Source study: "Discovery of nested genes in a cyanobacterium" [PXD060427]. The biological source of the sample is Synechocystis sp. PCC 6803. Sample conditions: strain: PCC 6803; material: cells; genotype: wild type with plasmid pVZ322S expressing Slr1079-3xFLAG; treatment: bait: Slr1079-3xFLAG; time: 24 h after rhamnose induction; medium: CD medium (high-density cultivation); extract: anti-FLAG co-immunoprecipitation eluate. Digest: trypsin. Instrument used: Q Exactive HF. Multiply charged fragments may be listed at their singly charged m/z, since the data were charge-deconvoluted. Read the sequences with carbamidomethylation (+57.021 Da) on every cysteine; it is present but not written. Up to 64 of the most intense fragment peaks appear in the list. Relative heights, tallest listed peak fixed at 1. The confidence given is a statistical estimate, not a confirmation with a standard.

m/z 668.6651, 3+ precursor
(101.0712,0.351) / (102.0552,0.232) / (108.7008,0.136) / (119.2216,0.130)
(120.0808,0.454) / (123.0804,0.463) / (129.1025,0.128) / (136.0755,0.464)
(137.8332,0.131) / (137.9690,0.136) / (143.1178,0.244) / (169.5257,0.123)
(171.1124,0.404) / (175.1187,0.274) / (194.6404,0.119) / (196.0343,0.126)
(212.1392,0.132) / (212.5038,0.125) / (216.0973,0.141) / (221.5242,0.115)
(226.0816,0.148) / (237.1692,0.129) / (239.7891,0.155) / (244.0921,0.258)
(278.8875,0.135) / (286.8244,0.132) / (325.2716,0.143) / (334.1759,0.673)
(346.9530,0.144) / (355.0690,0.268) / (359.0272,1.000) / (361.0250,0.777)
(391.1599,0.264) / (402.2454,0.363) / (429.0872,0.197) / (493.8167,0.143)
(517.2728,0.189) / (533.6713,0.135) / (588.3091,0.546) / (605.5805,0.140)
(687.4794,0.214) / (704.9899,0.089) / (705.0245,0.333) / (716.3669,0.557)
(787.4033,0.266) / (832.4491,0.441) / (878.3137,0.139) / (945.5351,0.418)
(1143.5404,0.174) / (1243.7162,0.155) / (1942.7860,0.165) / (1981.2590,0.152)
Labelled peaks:
y1 +R	175.1187
y3 +IN	402.2454
y4 +D	517.2728
y5 +A	588.3091
y6 +Q	716.3669
y7 +A	787.4033
b2 +AV	171.1124
b3 +Y	334.1759
a2	143.1178
immonium Q	101.0712
immonium E	102.0552
immonium Y	136.0755
Best candidate: AVYVAQEAEQQAQADINR - probable, 90%
Formula: C84H134N26O31
Calculated mass: 2002.9708 Da
Error: +1.3 ppm
Share of listed intensity explained: 34%
Bonds covered: 8 of 17
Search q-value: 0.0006
From protein: Prohibitin (phb, P72754)
Organism: Synechocystis sp.
Precursor neutral mass: 2002.973 Da
Stretches of unproven order: A1-V2, V4-Q11, I16-N17